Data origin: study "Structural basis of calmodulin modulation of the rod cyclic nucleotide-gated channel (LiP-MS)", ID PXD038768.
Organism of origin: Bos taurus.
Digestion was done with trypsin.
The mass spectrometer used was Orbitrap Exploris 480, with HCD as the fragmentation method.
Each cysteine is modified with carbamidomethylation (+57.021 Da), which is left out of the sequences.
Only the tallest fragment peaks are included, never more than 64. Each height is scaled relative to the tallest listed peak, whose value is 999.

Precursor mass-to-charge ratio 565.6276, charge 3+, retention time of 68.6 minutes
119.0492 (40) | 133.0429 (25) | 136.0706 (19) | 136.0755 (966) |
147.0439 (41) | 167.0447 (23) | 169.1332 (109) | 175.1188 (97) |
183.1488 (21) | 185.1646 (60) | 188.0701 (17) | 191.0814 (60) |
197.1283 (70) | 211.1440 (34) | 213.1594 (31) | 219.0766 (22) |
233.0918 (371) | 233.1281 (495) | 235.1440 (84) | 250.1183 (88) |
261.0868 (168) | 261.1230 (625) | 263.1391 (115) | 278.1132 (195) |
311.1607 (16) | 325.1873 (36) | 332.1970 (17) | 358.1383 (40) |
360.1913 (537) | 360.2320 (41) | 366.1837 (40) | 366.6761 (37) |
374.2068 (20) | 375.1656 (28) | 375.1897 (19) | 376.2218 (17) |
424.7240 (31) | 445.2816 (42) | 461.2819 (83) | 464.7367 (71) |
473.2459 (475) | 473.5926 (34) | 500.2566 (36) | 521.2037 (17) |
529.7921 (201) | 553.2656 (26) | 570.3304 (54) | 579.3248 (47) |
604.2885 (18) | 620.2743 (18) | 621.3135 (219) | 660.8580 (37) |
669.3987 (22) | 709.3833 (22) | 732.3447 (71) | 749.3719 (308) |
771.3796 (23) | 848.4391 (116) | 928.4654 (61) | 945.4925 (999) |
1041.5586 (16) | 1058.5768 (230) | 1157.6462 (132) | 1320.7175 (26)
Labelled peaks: 175.1188 [y1 +R], 360.2320 [y3 +GK], 461.2819 [y4 +T], 621.3135 [y5 +C], 311.1607 [y5++], 749.3719 [y6 +Q], 375.1897 [y6++], 848.4391 [y7 +V], 424.7240 [y7++], 945.4925 [y8 +P], 473.2459 [y8++], 1058.5768 [y9 +L], 529.7921 [y9++], 1157.6462 [y10 +V], 579.3248 [y10++], 1320.7175 [y11 +Y], 660.8580 [y11++], 709.3833 [y12++ +P], 278.1132 [b2 +YN], 375.1656 [b3 +P], 604.2885 [y5-NH3], 732.3447 [y6-NH3], 366.1837 [y6-H2O++], 366.6761 [y6-NH3++], 928.4654 [y8-NH3], 464.7367 [y8-NH3++], 1041.5586 [y9-NH3], 261.0868 [b2-NH3], 358.1383 [b3-NH3], 521.2037 [b4-NH3], 620.2743 [b5-NH3], 250.1183 [a2], 169.1332 [internal-PV-CO], 183.1488 [internal-LP-CO], 185.1646 [internal-VL-CO], 197.1283 [internal-PV], 211.1440 [internal-LP], 213.1594 [internal-VL], 233.1281 [internal-PY-CO], 235.1440 [internal-YV-CO], 261.1230 [internal-PY], 263.1391 [internal-YV], 325.1873 [internal-PVQ], 360.1913 [internal-PYV], 376.2218 [internal-YVL], 570.3304 [internal-PYVLP], 669.3987 [internal-PYVLPV], 133.0429 [immonium C(cam)], 136.0755 [immonium Y]
Call: YNPYVLPVQCTGKR
Confidence: almost certain, 99%
Mods: only the fixed ones
Molecular formula: C76H119N21O21S
Calculated mass: 1693.8610 Da
Matched intensity: 90%
Bond coverage: 11 of 13
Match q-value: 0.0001
From protein: Sodium/potassium-transporting ATPase subunit beta (ATP1B1, G3MWR4)
Location: 204-217
Taxon: Bos taurus
Neutral mass: 1693.861 Da